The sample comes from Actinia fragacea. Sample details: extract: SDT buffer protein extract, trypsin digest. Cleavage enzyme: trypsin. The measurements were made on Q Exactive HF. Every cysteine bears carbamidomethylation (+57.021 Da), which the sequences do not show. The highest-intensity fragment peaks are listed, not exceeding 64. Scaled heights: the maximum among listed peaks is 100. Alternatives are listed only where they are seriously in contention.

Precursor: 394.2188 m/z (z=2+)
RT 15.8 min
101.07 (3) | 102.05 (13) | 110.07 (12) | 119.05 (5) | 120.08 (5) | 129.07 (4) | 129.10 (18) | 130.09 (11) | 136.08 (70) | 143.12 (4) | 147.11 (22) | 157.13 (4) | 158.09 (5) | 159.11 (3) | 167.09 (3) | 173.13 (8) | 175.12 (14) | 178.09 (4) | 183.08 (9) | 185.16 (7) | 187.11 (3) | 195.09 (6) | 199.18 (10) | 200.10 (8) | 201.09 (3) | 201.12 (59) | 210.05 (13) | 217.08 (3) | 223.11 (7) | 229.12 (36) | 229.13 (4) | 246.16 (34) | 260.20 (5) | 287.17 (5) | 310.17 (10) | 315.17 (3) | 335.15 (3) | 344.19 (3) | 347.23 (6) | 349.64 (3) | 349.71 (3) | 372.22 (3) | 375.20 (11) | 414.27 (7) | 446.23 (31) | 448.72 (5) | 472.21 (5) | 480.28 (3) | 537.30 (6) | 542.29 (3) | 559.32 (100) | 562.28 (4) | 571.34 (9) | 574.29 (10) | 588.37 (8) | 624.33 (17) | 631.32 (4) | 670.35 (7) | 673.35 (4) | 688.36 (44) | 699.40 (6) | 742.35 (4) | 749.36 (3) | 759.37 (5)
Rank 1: VELAEAR, probability 99%
Calculated monoisotopic mass: 786.4236 Da
Error: -0.7 ppm
Share of listed intensity explained: 49%
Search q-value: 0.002
Source protein: RNA-binding protein FUS-like isoform X1 (LOC116288841, A0A6P8H599)
Residues: 284-290
Neutral mass: 786.423 Da
Assigned peaks: E immonium 102.05; y1-NH3 158.09; y1 175.12; int. AE-H2O 183.08; int. AE 201.09; a2 201.12; b2 229.12; y2-NH3 229.13; y2 246.16; y3 375.20; y4 446.23; y5 559.32; y6-H2O 670.35; y6 688.36